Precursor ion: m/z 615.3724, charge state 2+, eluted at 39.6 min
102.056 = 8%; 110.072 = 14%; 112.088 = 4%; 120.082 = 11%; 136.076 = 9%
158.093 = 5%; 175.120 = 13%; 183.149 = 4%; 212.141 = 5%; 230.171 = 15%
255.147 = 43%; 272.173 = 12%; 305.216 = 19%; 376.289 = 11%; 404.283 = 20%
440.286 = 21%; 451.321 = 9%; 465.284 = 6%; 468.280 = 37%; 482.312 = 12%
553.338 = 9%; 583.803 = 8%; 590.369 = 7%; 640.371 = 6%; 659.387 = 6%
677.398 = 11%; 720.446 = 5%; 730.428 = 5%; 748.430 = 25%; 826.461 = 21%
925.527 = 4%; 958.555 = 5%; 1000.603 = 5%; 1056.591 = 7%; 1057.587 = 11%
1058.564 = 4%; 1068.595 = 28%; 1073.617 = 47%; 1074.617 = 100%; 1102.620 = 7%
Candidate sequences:
  [+304.2071]-VWSAPLPR, probability 99%
Mods: a TMTpro tag on the N-terminus; Molecular formula: C52[13C]7H93N13[15N]2O13; Calculated monoisotopic mass: 1228.7253 Da; Precursor mass error: +4.0 ppm; Measured neutral mass: 1228.730 Da; Residues whose order the peaks leave open: P5-L6
Assignments:
102.056 = 8% <?>; 110.072 = 14% <?>; 112.088 = 4% <immonium R-17>; 120.082 = 11% <?>; 136.076 = 9% <?>
158.093 = 5% <y1-17>; 175.120 = 13% <y1>; 183.149 = 4% <?>; 212.141 = 5% <?>; 230.171 = 15% <?>
255.147 = 43% <y2-17>; 272.173 = 12% <y2>; 305.216 = 19% <tag ion>; 376.289 = 11% <a1>; 404.283 = 20% <b1>
440.286 = 21% <?>; 451.321 = 9% <?>; 465.284 = 6% <y4-17>; 468.280 = 37% <?>; 482.312 = 12% <y4>
553.338 = 9% <y5>; 583.803 = 8% <?>; 590.369 = 7% <b2>; 640.371 = 6% <y6>; 659.387 = 6% <b3-18>
677.398 = 11% <b3>; 720.446 = 5% <?>; 730.428 = 5% <b4-18>; 748.430 = 25% <b4>; 826.461 = 21% <y7>
925.527 = 4% <?>; 958.555 = 5% <b6>; 1000.603 = 5% <?>; 1056.591 = 7% <?>; 1057.587 = 11% <?>
1058.564 = 4% <?>; 1068.595 = 28% <?>; 1073.617 = 47% <?>; 1074.617 = 100% <?>; 1102.620 = 7% <?>

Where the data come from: The sample was taken from Mus musculus. Sample details: material: medial prefrontal cortex. Proteins were subjected to digestion with trypsin. Measurements were performed with Orbitrap Fusion Lumos as the instrument.